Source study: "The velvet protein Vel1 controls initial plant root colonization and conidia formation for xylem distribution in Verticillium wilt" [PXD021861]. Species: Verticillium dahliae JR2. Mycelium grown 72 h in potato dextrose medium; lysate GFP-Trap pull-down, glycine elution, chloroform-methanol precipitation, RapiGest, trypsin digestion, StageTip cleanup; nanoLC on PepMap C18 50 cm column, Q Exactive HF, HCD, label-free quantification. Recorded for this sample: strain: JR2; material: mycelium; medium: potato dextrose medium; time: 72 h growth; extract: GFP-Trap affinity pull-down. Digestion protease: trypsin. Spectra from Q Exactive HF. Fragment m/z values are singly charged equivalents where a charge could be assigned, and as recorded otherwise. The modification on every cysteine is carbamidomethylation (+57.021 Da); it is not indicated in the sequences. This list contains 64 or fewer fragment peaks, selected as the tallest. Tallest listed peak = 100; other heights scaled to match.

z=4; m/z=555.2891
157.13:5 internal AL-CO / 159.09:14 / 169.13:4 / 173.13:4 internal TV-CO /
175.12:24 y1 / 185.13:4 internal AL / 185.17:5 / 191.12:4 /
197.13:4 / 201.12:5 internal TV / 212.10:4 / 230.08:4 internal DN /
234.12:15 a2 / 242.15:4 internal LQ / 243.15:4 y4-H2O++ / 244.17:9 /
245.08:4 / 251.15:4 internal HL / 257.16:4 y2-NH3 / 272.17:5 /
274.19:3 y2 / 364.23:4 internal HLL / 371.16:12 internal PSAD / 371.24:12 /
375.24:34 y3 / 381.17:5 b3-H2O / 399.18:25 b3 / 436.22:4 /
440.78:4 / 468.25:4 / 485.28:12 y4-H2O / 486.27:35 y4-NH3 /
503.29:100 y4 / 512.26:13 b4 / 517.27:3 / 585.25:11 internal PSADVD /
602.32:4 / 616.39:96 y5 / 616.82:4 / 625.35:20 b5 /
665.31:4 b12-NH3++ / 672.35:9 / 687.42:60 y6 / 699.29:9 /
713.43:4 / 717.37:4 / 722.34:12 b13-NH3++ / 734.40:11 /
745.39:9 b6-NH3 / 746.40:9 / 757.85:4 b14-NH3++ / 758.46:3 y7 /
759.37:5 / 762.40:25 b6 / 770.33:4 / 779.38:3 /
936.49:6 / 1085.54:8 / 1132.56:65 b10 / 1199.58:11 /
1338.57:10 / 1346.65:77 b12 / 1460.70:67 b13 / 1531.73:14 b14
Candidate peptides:
1. NFHLLHPSADVDNAALQTVR, probability 99%
Molecular formula: C97H152N30O30
Calculated monoisotopic mass: 2217.1291 Da
Mass error: -0.8 ppm
Matched intensity: 81%
Precursor neutral mass: 2217.127 Da
Residues the ladder does not order: N1-H3, P7-D10, V11-D12